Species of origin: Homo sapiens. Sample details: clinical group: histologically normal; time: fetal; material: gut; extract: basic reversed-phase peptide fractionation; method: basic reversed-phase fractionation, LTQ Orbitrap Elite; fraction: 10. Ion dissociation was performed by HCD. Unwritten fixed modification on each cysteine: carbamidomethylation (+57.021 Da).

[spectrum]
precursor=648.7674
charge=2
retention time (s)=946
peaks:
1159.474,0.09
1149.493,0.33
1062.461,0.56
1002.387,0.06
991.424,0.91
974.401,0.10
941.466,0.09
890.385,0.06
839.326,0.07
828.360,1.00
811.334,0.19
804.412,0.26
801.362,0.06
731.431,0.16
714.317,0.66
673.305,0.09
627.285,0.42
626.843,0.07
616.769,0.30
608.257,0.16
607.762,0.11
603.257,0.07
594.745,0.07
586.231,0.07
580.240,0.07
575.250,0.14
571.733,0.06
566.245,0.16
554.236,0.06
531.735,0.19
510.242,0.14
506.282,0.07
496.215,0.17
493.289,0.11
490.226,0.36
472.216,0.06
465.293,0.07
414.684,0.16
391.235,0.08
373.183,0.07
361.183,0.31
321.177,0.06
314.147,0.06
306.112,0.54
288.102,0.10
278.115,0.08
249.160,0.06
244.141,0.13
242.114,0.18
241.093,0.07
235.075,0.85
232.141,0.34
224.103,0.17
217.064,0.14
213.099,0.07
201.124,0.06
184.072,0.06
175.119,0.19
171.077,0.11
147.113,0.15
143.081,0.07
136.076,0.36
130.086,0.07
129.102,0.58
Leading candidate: M[Oxidation]SAYNSHEEGR (prob. 99%)
Mods: oxidation on M1 | Molecular formula: C51H77N17O21S | Calculated monoisotopic mass: 1295.5201 Da | Precursor mass error: +0.1 ppm | Intensity explained: 70% | Protein: Glycogen debranching enzyme (AGL, P35573) | Protein positions: 581-591 | Species: Homo sapiens | Precursor neutral mass: 1295.520 Da
Peak annotations: y1 175.119, y2 232.141, y3 361.183, y4 490.226, y5 627.285, y5++ 314.147, y6 714.317, y7 828.360, y7++ 414.684, y8 991.424, y8++ 496.215, y9 1062.461, y9++ 531.735, y10 1149.493, y10++ 575.250, b2 235.075, b3 306.112, y4-H2O 472.216, y7-NH3 811.334, y8-NH3 974.401, y10-H2O++ 566.245, b2-CH4SO 171.077, b2-H2O 217.064, b3-CH4SO 242.114, b3-H2O 288.102, a3 278.115, precursor-CH4SO++ 616.769, imm(Y) 136.076